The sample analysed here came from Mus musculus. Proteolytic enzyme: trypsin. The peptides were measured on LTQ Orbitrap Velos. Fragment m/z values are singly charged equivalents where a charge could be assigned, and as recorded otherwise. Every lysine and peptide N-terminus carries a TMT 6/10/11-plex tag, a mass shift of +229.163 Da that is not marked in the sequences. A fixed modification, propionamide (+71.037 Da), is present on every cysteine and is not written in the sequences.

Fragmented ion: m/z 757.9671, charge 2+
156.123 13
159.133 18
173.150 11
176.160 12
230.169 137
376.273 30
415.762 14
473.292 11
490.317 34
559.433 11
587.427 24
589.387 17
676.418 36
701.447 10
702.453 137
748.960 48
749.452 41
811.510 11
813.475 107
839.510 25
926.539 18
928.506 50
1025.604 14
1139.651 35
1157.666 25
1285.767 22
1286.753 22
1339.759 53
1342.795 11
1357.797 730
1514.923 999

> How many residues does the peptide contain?
Number of residues: 7.

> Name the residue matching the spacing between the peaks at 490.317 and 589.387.
With a residue mass of 99.068, valine (V) matches the gap of 99.070.

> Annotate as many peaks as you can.
376.273 = y1 +K; 490.317 = y2 +N; 589.387 = y3 +V; 676.418 = y4 +S; 813.475 = y5 +H; 928.506 = y6 +D; 587.427 = b1 +K; 702.453 = b2 +D; 839.510 = b3 +H; 926.539 = b4 +S; 1025.604 = b5 +V; 1139.651 = b6 +N; 473.292 = y2-NH3; 559.433 = a1; 811.510 = a3; 748.960 = precursor-H2O^2+; 749.452 = precursor-NH3^2+; 1514.923 = precursor; 230.169 = tag ion

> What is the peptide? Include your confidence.
1) KDHSVNK, 0.99

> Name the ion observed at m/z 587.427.
m/z: 587.427 | Ion: b1 | Description: the first residue (K), charge 1+

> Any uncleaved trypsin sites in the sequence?
Yes, 1; the enzyme did not cut after K1.